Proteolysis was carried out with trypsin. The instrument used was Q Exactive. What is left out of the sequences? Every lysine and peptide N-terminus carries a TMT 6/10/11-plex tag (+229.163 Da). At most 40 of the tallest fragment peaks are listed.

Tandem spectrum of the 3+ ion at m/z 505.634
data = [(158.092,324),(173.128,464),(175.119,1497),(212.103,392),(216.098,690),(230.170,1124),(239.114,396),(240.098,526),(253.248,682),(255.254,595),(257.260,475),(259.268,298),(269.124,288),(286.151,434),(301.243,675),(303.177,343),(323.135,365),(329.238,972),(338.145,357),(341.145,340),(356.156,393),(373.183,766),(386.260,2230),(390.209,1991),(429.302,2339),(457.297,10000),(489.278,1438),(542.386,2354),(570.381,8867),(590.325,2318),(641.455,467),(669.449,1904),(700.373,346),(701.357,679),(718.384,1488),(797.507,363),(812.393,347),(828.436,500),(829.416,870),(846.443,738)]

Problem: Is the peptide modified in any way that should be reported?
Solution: No.

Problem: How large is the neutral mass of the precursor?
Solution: Take the m/z, subtract 1.00728, multiply what remains by 3, and you get 1513.880 Da.

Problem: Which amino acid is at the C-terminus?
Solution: Arginine, R.

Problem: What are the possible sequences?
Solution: VGALVQQTVSQR
Certainty: 99%

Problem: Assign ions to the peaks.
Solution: 175.12 is y_1; 303.18 is y_2; 390.21 is y_3; 489.28 is y_4; 590.33 is y_5; 718.38 is y_6; 846.44 is y_7; 329.24 is b_1; 386.26 is b_2; 457.30 is b_3; 570.38 is b_4; 669.45 is b_5; 797.51 is b_6; 158.09 is y_1-NH3; 286.15 is y_2-NH3; 373.18 is y_3-NH3; 700.37 is y_6-H2O; 701.36 is y_6-NH3; 828.44 is y_7-H2O; 829.42 is y_7-NH3; 301.24 is a_1; 429.30 is a_3; 542.39 is a_4; 641.46 is a_5; 216.10 is int SQ; 230.17 is intact tag

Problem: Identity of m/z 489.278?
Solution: At m/z 489.278: y_4, corresponding to the last 4 residues (VSQR), charge 1+.

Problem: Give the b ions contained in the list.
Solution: b1, b2, b3, b4, b5 and b6.

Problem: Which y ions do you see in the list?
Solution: y1, y2, y3, y4, y5, y6 and y7.

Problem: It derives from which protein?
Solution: Aldehyde dehydrogenase family 7 member A1 (P25795, Pisum sativum), residues 248 to 259 (other genes whose proteins hold it: 1).